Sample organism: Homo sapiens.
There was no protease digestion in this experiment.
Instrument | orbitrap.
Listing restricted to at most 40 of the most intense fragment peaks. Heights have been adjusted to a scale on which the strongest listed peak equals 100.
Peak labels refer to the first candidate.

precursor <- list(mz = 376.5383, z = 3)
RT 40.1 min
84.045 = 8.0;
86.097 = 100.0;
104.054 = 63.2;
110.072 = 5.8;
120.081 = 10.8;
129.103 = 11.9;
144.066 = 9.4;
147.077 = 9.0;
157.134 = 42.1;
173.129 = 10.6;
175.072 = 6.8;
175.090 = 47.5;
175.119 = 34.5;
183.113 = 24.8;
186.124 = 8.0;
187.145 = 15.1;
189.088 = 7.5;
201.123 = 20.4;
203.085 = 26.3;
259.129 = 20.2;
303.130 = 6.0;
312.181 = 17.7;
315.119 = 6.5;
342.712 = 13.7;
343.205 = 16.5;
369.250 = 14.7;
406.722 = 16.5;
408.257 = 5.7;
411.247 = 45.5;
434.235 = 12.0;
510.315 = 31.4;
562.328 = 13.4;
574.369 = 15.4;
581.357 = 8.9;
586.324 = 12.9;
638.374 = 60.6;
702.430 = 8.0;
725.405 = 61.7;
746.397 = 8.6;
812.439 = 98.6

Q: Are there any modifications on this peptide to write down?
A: Negative.

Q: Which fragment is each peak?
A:
175.12	y1
312.18	y2
411.25	y3
510.32	y4
581.36	y5
638.37	y6
725.41	y7
812.44	y8
406.72	y8²⁺
203.09	b2
175.09	a2
147.08	internal-SS-CO
173.13	internal-IS-CO
175.07	internal-SS
183.11	internal-IS-H2O
201.12	internal-IS
303.13	internal-SSGA
86.10	immonium L/I
104.05	immonium M
110.07	immonium H

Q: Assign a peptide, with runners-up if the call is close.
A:
1. MAISSGAVVHR, probability 0.99

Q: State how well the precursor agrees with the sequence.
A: Error in ppm: +1.2 (calculated m/z 376.5378).

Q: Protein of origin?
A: Krueppel-like factor 16 (KLF16, Q9BXK1), residues 17 to 27.